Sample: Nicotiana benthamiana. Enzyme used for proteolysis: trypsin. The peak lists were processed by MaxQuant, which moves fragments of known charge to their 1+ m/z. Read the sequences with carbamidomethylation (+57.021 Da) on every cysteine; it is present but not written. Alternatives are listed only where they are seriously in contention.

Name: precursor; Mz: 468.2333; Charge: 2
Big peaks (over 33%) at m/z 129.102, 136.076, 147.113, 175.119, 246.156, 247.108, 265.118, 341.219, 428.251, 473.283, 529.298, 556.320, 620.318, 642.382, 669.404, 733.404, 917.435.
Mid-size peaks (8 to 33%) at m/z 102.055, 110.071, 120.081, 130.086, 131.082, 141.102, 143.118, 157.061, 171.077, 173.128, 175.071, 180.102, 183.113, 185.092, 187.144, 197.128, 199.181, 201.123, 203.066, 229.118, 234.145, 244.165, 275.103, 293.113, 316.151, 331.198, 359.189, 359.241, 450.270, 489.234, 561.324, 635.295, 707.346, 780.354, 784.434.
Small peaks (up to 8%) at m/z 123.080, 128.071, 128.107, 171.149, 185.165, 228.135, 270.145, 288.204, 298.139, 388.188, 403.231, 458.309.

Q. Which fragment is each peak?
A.
m/z 473.283: y4
m/z 620.318: y5
m/z 733.404: y6
m/z 556.320: y5-CH4SO
m/z 175.119: y1
m/z 669.404: y6-CH4SO
m/z 246.156: y2
m/z 203.066: b2
m/z 175.071: a2
m/z 359.241: y3
m/z 316.151: b3
m/z 784.434: y7-CH4SO
m/z 298.139: b3-H2O

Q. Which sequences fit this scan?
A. SDLM(+15.99)NIAR (very high)

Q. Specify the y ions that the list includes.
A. y1, y2, y3, y4, y5 and y6.

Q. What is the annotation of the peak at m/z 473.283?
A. mz=473.283; ion=y4; description=the last 4 residues (NIAR), charge 1+